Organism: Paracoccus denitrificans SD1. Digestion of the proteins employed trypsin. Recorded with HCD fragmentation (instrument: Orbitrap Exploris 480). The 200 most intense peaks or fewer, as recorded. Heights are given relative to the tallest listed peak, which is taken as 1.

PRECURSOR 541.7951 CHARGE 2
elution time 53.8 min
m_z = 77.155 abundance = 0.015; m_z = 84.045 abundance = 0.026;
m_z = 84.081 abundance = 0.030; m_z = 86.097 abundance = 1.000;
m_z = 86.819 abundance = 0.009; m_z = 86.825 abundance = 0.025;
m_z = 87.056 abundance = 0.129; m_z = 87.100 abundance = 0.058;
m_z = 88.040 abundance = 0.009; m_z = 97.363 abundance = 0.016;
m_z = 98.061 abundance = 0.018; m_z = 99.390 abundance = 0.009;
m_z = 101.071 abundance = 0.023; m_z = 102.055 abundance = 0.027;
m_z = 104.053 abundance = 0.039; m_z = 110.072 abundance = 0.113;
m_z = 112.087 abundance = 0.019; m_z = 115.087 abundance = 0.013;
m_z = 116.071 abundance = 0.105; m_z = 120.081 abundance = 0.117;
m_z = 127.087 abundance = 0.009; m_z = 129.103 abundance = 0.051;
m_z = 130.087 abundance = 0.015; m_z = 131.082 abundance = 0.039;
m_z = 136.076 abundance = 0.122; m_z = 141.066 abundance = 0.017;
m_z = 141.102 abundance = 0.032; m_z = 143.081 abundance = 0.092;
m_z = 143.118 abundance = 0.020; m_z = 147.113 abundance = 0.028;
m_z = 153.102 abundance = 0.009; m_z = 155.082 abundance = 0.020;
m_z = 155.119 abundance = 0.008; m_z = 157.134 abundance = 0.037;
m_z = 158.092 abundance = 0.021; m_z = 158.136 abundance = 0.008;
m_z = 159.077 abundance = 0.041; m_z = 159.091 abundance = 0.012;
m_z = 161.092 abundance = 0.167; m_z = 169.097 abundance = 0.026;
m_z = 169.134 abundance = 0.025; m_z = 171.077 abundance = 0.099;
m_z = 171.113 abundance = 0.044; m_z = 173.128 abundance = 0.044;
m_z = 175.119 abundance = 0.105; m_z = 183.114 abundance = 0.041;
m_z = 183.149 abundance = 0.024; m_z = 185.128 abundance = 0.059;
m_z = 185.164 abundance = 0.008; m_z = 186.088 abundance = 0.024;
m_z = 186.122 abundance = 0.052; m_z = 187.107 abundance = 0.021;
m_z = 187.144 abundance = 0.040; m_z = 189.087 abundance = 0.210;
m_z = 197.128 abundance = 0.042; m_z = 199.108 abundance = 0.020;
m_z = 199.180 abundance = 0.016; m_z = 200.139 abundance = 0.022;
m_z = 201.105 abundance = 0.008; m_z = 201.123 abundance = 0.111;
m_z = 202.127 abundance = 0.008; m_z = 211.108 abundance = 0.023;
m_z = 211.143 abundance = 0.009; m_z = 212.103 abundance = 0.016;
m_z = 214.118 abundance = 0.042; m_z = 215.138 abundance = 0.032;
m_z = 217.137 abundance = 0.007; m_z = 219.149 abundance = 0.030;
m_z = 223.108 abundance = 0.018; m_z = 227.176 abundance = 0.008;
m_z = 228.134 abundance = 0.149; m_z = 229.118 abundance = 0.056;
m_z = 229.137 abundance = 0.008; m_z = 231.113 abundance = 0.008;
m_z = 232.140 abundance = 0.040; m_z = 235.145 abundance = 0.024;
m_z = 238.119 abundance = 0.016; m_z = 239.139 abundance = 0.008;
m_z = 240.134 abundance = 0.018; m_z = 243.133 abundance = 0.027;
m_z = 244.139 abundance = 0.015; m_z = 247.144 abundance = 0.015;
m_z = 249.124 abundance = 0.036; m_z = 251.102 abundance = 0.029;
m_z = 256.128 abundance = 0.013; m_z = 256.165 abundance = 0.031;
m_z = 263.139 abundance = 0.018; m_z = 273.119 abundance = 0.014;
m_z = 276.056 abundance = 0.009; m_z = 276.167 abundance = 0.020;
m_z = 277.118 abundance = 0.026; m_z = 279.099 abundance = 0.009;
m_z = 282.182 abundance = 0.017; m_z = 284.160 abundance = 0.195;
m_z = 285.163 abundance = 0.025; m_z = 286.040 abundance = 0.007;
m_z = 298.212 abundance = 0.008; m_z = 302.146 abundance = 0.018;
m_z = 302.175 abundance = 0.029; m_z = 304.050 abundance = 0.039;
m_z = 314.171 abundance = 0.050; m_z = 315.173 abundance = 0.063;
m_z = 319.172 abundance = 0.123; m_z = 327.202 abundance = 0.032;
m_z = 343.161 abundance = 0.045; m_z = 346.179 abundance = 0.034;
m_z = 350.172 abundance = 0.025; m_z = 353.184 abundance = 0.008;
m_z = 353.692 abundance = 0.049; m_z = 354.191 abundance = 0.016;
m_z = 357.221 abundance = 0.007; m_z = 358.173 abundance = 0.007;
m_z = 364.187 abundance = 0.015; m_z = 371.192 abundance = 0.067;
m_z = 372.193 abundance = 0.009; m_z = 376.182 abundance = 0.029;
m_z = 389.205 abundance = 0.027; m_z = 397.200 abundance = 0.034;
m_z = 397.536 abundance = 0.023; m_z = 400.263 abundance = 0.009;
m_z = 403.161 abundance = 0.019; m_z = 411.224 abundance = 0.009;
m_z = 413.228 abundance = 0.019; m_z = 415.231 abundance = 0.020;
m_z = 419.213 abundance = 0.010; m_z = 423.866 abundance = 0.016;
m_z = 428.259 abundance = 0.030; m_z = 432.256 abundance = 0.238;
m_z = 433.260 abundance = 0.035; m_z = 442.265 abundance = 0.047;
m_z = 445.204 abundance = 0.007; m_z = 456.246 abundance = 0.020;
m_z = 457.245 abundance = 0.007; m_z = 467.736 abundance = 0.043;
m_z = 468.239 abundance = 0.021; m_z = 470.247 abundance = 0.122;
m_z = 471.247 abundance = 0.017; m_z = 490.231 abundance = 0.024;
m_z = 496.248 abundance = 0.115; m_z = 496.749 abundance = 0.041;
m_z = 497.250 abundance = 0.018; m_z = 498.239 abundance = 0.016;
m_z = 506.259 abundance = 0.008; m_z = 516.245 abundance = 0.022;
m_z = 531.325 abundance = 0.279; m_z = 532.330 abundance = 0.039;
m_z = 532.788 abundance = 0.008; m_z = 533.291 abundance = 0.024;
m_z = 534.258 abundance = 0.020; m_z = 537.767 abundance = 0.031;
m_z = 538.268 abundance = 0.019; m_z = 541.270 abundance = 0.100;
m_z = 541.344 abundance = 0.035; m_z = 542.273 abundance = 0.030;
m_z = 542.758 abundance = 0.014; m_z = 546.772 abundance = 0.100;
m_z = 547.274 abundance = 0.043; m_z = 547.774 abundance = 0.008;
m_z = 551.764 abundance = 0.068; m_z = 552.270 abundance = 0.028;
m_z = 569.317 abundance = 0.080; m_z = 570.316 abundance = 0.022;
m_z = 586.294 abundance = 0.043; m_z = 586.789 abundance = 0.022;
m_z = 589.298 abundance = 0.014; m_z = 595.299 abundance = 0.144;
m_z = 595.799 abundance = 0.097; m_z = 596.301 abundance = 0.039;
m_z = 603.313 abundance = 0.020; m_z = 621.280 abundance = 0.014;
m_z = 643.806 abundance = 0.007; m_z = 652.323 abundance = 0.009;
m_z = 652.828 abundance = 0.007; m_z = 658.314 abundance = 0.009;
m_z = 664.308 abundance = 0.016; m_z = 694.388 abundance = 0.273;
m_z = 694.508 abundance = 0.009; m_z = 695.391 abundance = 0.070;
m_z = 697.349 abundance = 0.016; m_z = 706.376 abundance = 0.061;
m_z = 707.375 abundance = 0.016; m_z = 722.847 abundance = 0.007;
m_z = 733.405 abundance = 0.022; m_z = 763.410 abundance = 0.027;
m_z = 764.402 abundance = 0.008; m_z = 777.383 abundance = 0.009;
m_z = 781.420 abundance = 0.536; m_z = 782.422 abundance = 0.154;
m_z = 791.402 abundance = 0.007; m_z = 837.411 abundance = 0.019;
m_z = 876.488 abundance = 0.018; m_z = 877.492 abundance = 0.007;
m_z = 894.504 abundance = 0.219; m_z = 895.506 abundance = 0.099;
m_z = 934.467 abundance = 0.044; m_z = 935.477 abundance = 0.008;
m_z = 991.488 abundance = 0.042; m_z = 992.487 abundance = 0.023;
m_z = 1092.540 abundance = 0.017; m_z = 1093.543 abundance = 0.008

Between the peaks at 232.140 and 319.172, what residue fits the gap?
That is a gap of 87.032, so it matches serine (S) (residue mass 87.032).

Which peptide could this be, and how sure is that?
STLSYVLSGR
Confidence in the match: 99%

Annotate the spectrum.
[(175.119, "y1+"), (232.140, "y2+"), (319.172, "y3+"), (432.256, "y4+"), (531.325, "y5+"), (694.388, "y6+"), (781.420, "y7+"), (894.504, "y8+"), (189.087, "b2+"), (302.175, "b3+"), (389.205, "b4+"), (158.092, "y1-NH3+"), (302.146, "y3-NH3+"), (415.231, "y4-NH3+"), (763.410, "y7-H2O+"), (876.488, "y8-H2O+"), (171.077, "b2-H2O+"), (284.160, "b3-H2O+"), (371.192, "b4-H2O+"), (534.258, "b5-H2O+"), (161.092, "a2+"), (532.788, "precursor-H2O++"), (173.128, "internal-LS-CO"), (183.114, "internal-LS-H2O"), (187.144, "internal-TL-CO"), (197.128, "internal-TL-H2O"), (201.123, "internal-LS"), (215.138, "internal-TL"), (223.108, "internal-SY-CO"), (235.145, "internal-YV-CO"), (251.102, "internal-SY"), (263.139, "internal-YV"), (346.179, "internal-LSY-H2O"), (350.172, "internal-SYV"), (364.187, "internal-LSY"), (86.097, "immonium L/I"), (112.087, "immonium R-NH3"), (136.076, "immonium Y"), (202.127, "internal-LS iso1"), (285.163, "b3-H2O+ iso1"), (372.193, "b4-H2O+ iso1"), (433.260, "y4+ iso1"), (532.330, "y5+ iso1"), (695.391, "y6+ iso1"), (782.422, "y7+ iso1"), (877.492, "y8-H2O+ iso1"), (895.506, "y8+ iso1")]
Probably co-isolated: INVEFVSANPTGPMHVGHTR (4+, m/z 541.52): b2+ 228.134, y2+ 276.167, b3+ 327.202, y3+ 413.228, b4+ 456.246, y4+ 470.247, y5+ 569.317, b5+ 603.313, y6+ 706.376, y7+ 837.411, y8+ 934.467, y9+ 991.488, y10+ 1092.540